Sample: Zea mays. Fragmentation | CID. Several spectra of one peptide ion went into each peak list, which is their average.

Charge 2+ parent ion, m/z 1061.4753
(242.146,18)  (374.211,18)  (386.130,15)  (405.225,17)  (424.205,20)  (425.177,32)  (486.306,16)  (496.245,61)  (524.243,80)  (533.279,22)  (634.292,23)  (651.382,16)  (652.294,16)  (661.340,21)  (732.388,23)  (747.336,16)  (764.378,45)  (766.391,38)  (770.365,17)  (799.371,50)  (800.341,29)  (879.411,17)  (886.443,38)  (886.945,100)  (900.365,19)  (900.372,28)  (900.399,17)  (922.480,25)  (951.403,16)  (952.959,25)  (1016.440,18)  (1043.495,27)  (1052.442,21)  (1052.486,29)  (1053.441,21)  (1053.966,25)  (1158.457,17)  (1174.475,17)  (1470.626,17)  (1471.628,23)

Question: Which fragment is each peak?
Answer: 533.279 y5, 661.340 y6, 732.388 y7, 1470.626 y13, 951.403 y17++, 425.177 b4, 524.243 b5, 652.294 b6, 799.371 b7, 1174.475 b10, 634.292 b6-H2O, 496.245 a5, 1052.486 precursor-H2O++, 1471.628 y13 isotope

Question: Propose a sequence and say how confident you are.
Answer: GYGFVQFEMDESAQSAIDK
Reliability: confident, 99%
Other possibilities: n/a

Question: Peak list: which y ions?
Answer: y5, y6, y7, y13 and y17.

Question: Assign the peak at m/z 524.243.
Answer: The peak at m/z 524.243 is assigned to b5, which represents the first 5 residues (GYGFV), charge 1+.

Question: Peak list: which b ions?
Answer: b4, b5, b6, b7 and b10.